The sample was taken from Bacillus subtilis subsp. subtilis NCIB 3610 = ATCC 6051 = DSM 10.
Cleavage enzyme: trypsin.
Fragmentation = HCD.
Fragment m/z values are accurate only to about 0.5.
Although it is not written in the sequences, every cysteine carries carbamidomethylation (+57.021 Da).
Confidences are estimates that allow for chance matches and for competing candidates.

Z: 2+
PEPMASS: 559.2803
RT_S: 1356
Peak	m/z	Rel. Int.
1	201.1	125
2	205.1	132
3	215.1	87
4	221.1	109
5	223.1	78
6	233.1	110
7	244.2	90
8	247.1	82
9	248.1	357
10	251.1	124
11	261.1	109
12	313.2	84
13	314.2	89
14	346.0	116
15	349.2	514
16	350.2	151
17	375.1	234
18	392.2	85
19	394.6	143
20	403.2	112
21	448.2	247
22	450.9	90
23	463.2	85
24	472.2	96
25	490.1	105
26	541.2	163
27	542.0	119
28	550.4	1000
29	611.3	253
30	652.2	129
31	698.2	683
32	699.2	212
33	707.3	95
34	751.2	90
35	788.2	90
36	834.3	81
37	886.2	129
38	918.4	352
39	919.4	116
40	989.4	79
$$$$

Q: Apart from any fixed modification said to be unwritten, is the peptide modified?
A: No modification to report.

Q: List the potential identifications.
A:
1. QAGYSYVTTK (prob. 0.99)

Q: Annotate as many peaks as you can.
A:
prec-H2O++: 550.4
y6+: 698.2
y3+: 349.2
y2+: 248.1
y8+: 918.4
y5+: 611.3
y4+: 448.2
y6+ isotope: 699.2
y3+ isotope: 350.2
b6-H2O+: 652.2
y8+ isotope: 919.4
b4-NH3+: 403.2
b5-NH3+: 490.1
a4+: 392.2
y9+: 989.4

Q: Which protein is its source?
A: Alkaline phosphatase 4 (phoA, P19406), residues 217 to 226.